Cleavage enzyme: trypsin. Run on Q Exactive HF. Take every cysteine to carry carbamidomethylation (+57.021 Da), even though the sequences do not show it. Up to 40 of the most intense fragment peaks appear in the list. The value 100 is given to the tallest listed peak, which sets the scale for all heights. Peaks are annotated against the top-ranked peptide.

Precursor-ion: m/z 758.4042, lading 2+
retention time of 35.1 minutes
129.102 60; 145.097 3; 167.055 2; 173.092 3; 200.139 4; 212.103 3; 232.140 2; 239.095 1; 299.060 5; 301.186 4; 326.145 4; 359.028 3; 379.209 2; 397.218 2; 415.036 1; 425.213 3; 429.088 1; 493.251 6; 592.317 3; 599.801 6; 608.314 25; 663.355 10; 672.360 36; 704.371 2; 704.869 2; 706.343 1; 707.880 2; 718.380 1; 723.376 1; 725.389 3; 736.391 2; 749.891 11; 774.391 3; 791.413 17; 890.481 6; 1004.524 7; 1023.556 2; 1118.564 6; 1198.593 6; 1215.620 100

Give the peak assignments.
| m/z | ion |
|---|---|
| 232.140 | y2 +GR |
| 379.209 | y3 +F |
| 493.251 | y4 +N |
| 592.317 | y5 +V |
| 663.355 | y6 +A |
| 791.413 | y7 +Q |
| 890.481 | y8 +V |
| 1004.524 | y9 +N |
| 1118.564 | y10 +N |
| 1215.620 | y11 +P |
| 608.314 | y11^2 |
| 672.360 | y12^2 +K |
| 707.880 | y13^2 +A |
| 173.092 | b2 +TA |
| 301.186 | b3 +K |
| 725.389 | b7 |
| 1023.556 | b10 +QAV |
| 774.391 | y7-NH3 |
| 1198.593 | y11-NH3 |
| 599.801 | y11-NH3^2 |
| 145.097 | a2 |
| 749.891 | precursor-NH3^2 |
| 200.139 | int AK |
| 212.103 | int PN |
| 326.145 | int PNN |
| 425.213 | int PNNV |

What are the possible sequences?
TAKPNNVQAVNFGR - 0.99

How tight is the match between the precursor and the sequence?
The calculated m/z equals 758.4050; accordingly, the error equals -1.0 ppm.

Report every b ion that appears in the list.
b2, b3, b7 and b10.

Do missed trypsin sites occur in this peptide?
None were missed.

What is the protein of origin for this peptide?
KxYKxGKxW signal peptide domain-containing protein (JH395_08310, A0AAX1K6T1, Lactiplantibacillus plantarum), residues 991 to 1004; number of other genes with the same peptide: 1.